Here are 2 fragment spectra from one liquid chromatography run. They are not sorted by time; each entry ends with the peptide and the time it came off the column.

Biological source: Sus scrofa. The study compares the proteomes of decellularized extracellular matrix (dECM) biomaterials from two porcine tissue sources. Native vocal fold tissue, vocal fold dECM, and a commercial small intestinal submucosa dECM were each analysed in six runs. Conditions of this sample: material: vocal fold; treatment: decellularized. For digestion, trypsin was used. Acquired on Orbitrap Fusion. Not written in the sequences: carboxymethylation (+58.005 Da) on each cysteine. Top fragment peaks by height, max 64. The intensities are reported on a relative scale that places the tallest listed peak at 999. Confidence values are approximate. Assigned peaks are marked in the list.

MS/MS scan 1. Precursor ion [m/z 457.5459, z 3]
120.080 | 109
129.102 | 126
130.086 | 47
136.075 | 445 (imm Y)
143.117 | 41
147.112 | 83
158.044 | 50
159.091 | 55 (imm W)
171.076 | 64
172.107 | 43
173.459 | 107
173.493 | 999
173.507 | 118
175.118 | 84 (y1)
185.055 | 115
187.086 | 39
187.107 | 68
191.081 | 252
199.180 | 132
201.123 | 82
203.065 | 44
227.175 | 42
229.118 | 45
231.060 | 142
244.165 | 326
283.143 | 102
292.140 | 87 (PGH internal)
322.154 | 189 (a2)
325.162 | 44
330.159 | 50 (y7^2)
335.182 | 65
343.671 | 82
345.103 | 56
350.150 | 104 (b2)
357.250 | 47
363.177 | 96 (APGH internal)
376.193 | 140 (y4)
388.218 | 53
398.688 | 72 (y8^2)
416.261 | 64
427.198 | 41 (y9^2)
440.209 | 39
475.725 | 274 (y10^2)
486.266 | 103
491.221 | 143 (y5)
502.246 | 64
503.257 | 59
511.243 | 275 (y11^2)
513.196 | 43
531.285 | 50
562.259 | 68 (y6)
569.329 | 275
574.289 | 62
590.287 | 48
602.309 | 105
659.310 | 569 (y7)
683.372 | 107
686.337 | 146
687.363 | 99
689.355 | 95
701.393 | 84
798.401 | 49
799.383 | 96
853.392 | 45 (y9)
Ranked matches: {"YWAPGHPAN(+0.98)GSGR": "99%"}
RT: 25.6 min

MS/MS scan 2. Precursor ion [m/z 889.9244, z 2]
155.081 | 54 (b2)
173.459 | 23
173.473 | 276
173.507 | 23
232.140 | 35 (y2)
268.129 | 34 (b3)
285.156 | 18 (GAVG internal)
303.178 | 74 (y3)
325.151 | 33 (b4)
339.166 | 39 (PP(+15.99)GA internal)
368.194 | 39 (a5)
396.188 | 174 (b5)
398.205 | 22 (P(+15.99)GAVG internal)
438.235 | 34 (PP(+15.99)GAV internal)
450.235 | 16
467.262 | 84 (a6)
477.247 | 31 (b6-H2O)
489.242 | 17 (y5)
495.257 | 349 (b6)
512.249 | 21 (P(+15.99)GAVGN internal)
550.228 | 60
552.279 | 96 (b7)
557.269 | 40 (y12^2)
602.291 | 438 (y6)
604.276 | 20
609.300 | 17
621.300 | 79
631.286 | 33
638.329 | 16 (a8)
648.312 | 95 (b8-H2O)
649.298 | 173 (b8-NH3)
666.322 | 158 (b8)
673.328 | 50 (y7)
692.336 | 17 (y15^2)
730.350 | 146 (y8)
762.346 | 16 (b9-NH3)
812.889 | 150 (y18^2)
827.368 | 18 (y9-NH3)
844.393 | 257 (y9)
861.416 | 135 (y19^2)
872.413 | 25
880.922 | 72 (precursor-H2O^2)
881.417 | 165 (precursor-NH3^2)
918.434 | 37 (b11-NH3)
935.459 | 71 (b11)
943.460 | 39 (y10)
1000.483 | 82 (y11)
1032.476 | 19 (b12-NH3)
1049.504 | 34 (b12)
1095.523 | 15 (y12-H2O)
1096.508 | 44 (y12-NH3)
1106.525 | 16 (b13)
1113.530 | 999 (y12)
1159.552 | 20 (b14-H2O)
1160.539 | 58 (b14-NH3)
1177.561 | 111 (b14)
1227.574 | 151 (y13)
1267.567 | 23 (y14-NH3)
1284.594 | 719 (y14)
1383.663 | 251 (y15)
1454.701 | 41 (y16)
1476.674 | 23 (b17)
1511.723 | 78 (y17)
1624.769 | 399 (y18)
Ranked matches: {"GPP(+15.99)GAVGNP(+15.99)GVNGAP(+15.99)GEAGR": "90%"}
RT: 18.1 min